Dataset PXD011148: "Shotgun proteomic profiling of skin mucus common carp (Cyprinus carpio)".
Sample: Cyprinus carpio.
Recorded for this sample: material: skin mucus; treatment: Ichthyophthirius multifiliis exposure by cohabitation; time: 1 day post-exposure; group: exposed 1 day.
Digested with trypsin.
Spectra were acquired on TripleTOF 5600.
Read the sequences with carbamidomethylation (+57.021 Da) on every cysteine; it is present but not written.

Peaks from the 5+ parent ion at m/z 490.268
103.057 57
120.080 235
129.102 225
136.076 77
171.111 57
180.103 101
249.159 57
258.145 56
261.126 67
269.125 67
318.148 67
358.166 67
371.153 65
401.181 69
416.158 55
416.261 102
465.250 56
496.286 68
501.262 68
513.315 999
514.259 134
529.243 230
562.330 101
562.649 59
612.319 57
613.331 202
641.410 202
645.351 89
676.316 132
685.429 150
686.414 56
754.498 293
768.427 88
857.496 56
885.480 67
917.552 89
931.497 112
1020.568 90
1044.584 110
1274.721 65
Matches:
* IM[+15.9949]GPNFSPGKKEDLYLKPIQR	secure
Modified residues: oxidation on M2; Chemical formula: C111H179N29O31S; Share of listed intensity explained: 63%; Backbone bonds with an ion: 11 of 20; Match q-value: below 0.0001; Observed mass: 2446.304 Da; Order not shown by the fragments: I1-M2, P4-N5, P8-K11, E12-L14, I19-R21
Identified fragments: immonium F (120.080) | immonium Y (136.076) | KE internal (258.145) | b2 (261.126) | GPN internal (269.125) | b3 (318.148) | M[+15.9949]GPN internal (416.158) | y3 (416.261) | b5-CH4SO (465.250) | y4-NH3 (496.286) | y4 (513.315) | b10-H2O^2+ (514.259) | b5 (529.243) | y14^3+ (562.330) | b6-CH4SO (612.319) | y5 (641.410) | b6 (676.316) | y6 (754.498) | y7 (917.552) | y10 (1274.721)